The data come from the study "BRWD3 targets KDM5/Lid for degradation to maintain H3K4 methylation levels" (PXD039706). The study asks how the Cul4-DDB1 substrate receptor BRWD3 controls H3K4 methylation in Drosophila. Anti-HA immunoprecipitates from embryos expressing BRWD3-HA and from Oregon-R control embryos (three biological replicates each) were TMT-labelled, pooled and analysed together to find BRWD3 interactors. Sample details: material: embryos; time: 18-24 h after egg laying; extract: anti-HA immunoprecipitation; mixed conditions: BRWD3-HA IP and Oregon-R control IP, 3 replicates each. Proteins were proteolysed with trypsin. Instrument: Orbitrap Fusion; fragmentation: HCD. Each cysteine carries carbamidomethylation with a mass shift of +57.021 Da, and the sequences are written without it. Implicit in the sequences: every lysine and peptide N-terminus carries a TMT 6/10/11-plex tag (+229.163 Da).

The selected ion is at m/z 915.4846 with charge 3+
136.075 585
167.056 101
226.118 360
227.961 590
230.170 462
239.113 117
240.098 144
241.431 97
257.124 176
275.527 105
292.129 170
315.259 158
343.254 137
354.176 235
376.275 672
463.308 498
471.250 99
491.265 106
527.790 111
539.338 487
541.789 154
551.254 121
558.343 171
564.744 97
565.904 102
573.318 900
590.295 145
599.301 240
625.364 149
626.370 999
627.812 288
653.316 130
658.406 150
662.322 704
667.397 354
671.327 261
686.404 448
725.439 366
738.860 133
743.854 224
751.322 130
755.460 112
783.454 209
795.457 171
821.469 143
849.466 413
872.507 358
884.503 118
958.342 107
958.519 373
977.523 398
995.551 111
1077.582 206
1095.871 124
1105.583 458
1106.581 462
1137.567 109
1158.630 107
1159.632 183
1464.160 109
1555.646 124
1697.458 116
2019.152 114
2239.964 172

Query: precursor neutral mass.
2743.432 Da; that is (m/z − 1.00728) times 3.

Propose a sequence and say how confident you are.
{"ISQQYQQPQQQSIYQQYK": 0.99}

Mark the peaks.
[(376.275, "y1"), (539.338, "y2"), (667.397, "y3"), (795.457, "y4"), (958.519, "y5"), (1158.630, "y7"), (343.254, "b1"), (558.343, "b3"), (686.404, "b4"), (849.466, "b5"), (977.523, "b6"), (1105.583, "b7"), (471.250, "y5-NH3++"), (527.790, "y6-NH3++"), (315.259, "a1"), (658.406, "a4"), (821.469, "a5"), (1077.582, "a7"), (354.176, "int QQP"), (136.075, "imm Y"), (230.170, "intact tag"), (1106.581, "b7 iso1")]

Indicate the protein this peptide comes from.
Uncharacterized protein, isoform C (Dmel\CG5756, A1ZB32), residues 1046 to 1063.